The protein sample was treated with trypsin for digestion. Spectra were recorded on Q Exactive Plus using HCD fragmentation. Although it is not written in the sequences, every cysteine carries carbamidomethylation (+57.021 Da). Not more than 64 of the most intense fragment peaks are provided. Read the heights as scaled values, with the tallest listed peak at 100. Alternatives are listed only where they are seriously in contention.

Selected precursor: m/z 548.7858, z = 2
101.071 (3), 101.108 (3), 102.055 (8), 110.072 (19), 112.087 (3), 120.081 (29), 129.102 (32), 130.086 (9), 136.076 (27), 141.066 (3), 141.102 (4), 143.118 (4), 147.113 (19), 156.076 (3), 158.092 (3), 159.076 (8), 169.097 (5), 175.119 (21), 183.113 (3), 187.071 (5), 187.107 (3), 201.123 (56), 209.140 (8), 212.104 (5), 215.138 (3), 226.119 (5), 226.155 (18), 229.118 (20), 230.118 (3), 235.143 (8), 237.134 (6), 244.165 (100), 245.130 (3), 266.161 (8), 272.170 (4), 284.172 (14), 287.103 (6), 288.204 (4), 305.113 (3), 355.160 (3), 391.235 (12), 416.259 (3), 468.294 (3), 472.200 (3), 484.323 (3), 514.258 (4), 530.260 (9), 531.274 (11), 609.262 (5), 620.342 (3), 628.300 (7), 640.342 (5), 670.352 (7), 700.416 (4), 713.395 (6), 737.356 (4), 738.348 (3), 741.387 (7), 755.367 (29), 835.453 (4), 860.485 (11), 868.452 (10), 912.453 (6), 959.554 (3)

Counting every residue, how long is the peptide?
Residues: 10.

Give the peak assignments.
147.113 y1 +K; 284.172 y2 +H; 468.294 y4 +AI; 640.342 y6 +GD; 755.367 y7 +N[Deamidated]; 868.452 y8 +I; 229.118 b2 +DI; 129.102 y1-18; 130.086 y1-17; 266.161 y2-18; 737.356 y7-18; 738.348 y7-17; 201.123 a2; 101.108 K immonium; 110.072 H immonium

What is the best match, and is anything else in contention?
DIIN[Deamidated]GDAIHK
Confidence: confident

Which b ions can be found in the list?
b2.

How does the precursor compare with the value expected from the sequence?
The theoretical value, m/z 548.7853, yields a relative error of +0.9 ppm.

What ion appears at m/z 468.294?
m/z 468.294 corresponds to y4, i.e. the last 4 residues (AIHK), charge 1+.